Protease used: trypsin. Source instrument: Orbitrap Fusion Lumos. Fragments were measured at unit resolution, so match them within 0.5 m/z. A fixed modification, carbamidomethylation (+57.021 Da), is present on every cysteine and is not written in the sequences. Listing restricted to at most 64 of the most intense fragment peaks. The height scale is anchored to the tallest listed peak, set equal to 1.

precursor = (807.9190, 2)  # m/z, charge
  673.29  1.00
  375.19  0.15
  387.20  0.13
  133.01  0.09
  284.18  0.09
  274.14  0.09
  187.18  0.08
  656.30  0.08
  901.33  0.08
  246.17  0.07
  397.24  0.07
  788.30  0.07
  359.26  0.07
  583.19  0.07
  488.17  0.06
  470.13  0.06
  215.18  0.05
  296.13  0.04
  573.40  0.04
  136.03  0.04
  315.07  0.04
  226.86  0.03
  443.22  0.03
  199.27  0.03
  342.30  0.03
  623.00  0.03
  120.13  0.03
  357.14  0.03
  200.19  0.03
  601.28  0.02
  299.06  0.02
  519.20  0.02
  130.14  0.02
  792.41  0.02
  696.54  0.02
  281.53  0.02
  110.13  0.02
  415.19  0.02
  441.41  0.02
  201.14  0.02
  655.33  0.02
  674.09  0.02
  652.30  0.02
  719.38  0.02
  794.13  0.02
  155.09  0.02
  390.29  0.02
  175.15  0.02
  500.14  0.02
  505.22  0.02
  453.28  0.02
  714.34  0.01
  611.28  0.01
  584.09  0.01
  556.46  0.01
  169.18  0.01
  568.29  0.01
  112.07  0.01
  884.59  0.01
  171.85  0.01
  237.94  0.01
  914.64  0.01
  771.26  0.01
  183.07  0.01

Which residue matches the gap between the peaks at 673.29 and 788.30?
The separation is 115.01, consistent with aspartate (D) at residue mass 115.03.

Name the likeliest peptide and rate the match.
  TLCLLILDPGCPSR, confident, 99%

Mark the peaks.
* 187.18 = a2
* 215.18 = b2
* 342.30 = y3-NH3
* 357.14 = b3-H2O
* 359.26 = y3
* 375.19 = b3
* 470.13 = b4-H2O
* 488.17 = b4
* 519.20 = y4
* 573.40 = a5
* 583.19 = b5-H2O
* 584.09 = b5-H2O isotope
* 601.28 = b5
* 656.30 = y6-NH3
* 673.29 = y6
* 696.54 = b6-H2O
* 788.30 = y7
* 901.33 = y8

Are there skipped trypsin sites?
Count: 0.

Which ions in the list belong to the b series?
b2, b3, b4 and b5.

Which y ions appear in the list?
y3, y4, y6, y7 and y8.